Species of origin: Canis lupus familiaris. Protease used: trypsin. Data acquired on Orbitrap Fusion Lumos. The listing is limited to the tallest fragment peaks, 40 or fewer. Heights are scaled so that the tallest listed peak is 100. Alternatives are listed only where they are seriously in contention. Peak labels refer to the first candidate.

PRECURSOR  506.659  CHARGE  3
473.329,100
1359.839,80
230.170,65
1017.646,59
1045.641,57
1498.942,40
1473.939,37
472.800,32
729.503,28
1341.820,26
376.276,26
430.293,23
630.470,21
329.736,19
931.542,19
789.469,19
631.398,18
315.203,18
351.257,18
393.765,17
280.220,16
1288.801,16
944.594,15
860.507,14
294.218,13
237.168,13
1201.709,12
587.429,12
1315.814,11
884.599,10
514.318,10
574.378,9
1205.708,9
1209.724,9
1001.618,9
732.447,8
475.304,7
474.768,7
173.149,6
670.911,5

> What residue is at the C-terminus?
Lysine, written K.

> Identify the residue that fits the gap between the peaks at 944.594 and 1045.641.
The gap comes to 101.047. The residue that fits is threonine (T), residue mass 101.048.

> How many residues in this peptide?
Length: 9 residues.

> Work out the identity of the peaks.
376.276 -> y1 +K(tmt); 473.329 -> y2 +P; 237.168 -> y2(2+); 574.378 -> y3 +T; 631.398 -> y4 +G; 732.447 -> y5 +T; 789.469 -> y6 +G; 860.507 -> y7 +A; 931.542 -> y8 +A; 587.429 -> b1 +(tmt)-K(tmt); 294.218 -> b1(2+); 329.736 -> b2(2+) +A; 729.503 -> b3 +A; 393.765 -> b4(2+) +G; 944.594 -> b6 +TG; 472.800 -> b6(2+); 1045.641 -> b7 +T; 514.318 -> b7-18(2+); 630.470 -> a2; 1017.646 -> a7; 230.170 -> cleaved tag

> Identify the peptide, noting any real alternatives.
(tmt)-K(tmt)AAGTGTPK(tmt) - secure

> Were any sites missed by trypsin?
1, namely after K1.